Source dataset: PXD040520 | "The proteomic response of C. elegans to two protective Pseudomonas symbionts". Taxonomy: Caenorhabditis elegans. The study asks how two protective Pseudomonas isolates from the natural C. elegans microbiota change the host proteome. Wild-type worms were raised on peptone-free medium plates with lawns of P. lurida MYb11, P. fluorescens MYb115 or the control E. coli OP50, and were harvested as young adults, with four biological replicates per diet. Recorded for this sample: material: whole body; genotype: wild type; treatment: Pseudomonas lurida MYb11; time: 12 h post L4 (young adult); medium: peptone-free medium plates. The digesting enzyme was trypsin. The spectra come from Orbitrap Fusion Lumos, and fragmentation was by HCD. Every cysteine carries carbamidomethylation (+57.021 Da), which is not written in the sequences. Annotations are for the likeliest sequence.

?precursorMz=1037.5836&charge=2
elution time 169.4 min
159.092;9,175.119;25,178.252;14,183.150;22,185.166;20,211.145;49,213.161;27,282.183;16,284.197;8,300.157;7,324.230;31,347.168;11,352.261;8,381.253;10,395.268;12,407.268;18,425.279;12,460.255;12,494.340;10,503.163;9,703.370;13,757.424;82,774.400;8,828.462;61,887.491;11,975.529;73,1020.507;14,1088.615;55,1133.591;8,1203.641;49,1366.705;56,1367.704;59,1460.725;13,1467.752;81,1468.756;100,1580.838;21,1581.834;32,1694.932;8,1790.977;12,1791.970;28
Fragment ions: y1 175.119, y3 347.168, y4 460.255, y7 757.424, y8 828.462, y9 975.529, y10 1088.615, y11 1203.641, y12 1366.705, y13 1467.752, y14 1580.838, y16 1790.977, b2 213.161, b3 284.197, b4 381.253, b5 494.340, a2 185.166, int(PL-CO) 183.150, int(PL) 211.145, int(APL) 282.183, int(PLL) 324.230, int(APLL) 395.268, int(PLLT) 425.279, int(PLLTYD) 703.370, y12 isotope 1367.704, y13 isotope 1468.756, y14 isotope 1581.834
ID: LVAPLLTYDLFAPSIIGDR (high)
Modified residues: none | Calculated mass: 2073.1510 Da | Precursor error: +0.8 ppm | Matched intensity: 86% | Cleavages seen: 14 of 18 | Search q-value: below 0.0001 | Source protein: Regulator of chromosome condensation (ran-3, Q18211) | Taxon: Caenorhabditis elegans | Order not shown by the fragments: L1-V2, P13-I15, G17-D18